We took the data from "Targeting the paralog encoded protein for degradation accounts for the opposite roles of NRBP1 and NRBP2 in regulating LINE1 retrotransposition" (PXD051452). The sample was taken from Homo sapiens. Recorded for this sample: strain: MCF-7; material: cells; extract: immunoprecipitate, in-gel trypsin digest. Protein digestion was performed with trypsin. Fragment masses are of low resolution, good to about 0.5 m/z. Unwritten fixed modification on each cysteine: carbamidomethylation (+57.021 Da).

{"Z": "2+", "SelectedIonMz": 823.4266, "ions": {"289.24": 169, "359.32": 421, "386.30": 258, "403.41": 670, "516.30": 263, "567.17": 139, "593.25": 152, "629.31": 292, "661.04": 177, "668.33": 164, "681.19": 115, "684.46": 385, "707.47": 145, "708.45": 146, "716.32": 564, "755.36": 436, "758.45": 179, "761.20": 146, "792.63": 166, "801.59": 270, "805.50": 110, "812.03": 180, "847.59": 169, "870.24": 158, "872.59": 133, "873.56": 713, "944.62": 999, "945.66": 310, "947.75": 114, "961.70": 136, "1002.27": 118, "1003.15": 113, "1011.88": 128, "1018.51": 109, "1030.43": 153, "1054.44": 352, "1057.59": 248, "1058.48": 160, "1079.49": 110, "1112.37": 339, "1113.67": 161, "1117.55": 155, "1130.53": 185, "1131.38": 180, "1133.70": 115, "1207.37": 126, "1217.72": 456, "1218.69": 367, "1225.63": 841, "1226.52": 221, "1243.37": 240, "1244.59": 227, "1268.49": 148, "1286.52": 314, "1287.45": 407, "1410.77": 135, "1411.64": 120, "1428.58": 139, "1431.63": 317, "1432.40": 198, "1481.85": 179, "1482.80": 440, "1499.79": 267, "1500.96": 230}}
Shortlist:
1. TIAE[+14.0157]CLADELINAAK (very likely)
Mods: methylation on E4; Monoisotopic mass: 1644.8393 Da; Matched intensity: 57%; Cleavages seen: 13 of 14; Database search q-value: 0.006; Measured neutral mass: 1644.839 Da
Interpreted peaks: 944.62 (y9) | 1225.63 (b11-H2O) | 873.56 (y8) | 403.41 (y4) | 716.32 (y13++) | 1217.72 (y11) | 755.36 (b7-H2O) | 684.46 (b6-H2O) | 1218.69 (y11 isotope) | 1431.63 (y13) | 945.66 (y9 isotope) | 629.31 (y6) | 1499.79 (b14) | 516.30 (y5) | 386.30 (y4-NH3) | 1057.59 (y10) | 1500.96 (b14 isotope) | 1226.52 (b11-H2O isotope) | 1130.53 (b10) | 1481.85 (b14-H2O) | 758.45 (y7) | 289.24 (y3) | 1058.48 (y10 isotope) | 1428.58 (b13) | 1410.77 (b13-H2O) | 1411.64 (b13-H2O isotope) | 681.19 (y12++)